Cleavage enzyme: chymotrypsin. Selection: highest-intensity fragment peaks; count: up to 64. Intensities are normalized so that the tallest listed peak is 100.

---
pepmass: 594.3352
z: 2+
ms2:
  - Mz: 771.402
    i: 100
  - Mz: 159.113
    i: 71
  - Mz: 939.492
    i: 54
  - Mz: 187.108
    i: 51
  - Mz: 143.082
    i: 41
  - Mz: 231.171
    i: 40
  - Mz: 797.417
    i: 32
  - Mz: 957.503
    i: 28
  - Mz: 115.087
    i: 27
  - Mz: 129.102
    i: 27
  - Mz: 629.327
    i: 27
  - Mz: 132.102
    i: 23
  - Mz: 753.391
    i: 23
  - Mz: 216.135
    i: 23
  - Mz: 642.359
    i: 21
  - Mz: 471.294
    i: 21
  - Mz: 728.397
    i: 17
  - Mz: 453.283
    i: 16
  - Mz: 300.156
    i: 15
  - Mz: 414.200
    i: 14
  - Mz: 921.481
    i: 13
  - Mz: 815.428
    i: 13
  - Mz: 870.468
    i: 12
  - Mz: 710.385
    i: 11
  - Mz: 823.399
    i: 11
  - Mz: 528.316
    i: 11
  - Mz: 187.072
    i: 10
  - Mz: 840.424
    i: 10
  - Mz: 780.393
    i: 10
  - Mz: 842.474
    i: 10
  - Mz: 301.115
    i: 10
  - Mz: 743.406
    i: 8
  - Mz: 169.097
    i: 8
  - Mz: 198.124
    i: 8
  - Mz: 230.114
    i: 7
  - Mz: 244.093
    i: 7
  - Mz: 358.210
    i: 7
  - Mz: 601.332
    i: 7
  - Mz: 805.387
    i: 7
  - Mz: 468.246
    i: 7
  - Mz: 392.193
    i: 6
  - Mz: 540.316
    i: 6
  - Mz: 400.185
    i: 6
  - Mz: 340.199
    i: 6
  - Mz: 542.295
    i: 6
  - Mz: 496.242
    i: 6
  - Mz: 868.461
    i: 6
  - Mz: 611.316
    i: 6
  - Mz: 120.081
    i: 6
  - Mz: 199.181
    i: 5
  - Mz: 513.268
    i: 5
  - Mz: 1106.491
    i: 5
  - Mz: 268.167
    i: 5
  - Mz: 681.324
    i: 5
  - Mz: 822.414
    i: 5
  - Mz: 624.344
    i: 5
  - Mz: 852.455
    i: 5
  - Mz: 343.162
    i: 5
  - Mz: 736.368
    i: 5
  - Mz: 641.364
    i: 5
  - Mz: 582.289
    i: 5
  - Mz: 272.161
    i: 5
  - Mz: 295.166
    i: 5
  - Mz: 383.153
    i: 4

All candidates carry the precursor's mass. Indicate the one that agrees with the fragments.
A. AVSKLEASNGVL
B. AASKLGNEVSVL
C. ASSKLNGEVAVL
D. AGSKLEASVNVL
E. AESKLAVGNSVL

Option B.

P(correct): 99%
Fragment matches: 771.402 = b8, 159.113 = int(VS-CO), 939.492 = b10-H2O, 187.108 = int(VS), 143.082 = b2, 231.171 = y2, 957.503 = b10, 115.087 = a2, 132.102 = y1, 753.391 = b8-H2O, 216.135 = int(SK), 642.359 = b7, 471.294 = b5, 453.283 = b5-H2O, 414.200 = int(LGNE), 870.468 = b9, 528.316 = b6, 842.474 = a9, 301.115 = int(GNE), 743.406 = a8, 169.097 = int(VS-H2O), 198.124 = int(SK-H2O), 230.114 = b3, 244.093 = int(NE), 358.210 = b4, 400.185 = int(GNEV), 340.199 = b4-H2O, 624.344 = b7-H2O, 852.455 = b9-H2O, 343.162 = int(NEV)